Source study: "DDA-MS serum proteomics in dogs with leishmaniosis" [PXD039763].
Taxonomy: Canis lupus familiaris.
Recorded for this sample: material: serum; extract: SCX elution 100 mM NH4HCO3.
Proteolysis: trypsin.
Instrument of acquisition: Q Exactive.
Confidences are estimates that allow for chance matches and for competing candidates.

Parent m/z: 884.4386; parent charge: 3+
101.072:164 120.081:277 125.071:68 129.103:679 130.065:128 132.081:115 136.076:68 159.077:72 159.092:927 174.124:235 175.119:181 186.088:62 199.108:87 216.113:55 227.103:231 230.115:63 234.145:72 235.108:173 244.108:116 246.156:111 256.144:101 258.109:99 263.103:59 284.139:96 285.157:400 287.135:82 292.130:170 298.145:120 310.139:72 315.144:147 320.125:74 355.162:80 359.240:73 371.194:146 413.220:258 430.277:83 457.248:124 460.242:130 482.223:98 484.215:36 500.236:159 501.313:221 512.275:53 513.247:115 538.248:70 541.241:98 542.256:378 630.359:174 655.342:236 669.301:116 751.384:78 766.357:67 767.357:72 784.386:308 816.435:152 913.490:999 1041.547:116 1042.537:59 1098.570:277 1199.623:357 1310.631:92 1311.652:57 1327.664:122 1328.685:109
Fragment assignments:
mz,ion
175.119,y1
246.156,y2
359.240,y3
430.277,y4
501.313,y5
630.359,y6
816.435,y7
913.490,y8
457.248,y8²⁺
1041.547,y9
1098.570,y10
1199.623,y11
1327.664,y12
285.157,b2
413.220,b3
542.256,b4
655.342,b5
784.386,b6
512.275,y9-H2O²⁺
1310.631,y12-NH3
767.357,b6-NH3
129.103,a1
159.077,internal TG
186.088,internal GQ
199.108,internal EP-CO
216.113,internal GW-CO
227.103,internal EP
230.115,internal QT
244.108,internal GW
256.144,internal PW-CO
258.109,internal QE
284.139,internal PW
287.135,internal QTG
315.144,internal WQ
355.162,internal PEAG
371.194,internal QEL
500.236,internal QELE
541.241,internal QPWE
669.301,internal PEAGWQ
101.072,imm(Q)
159.092,imm(W)
Candidates, best first:
1) [+57.0215]-VQQELEPEAGWQTGQPWEAALAR, likely, 75%